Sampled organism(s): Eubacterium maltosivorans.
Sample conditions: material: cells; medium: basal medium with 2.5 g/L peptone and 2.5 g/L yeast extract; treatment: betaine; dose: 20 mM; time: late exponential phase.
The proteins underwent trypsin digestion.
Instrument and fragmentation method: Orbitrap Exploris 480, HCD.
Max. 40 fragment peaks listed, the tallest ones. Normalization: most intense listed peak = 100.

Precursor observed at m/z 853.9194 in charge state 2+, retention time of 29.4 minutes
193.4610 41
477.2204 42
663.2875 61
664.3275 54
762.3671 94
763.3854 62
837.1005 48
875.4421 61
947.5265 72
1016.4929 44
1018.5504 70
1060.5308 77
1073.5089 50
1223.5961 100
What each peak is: {"y3+": 477.2204, "y5+": 762.3671, "y6+": 875.4421, "y8+": 1060.5308, "y9+": 1223.5961}
What it could be: {"TGEPVYNAIVWQC(pam)R": "40%", "none of these": "60%"}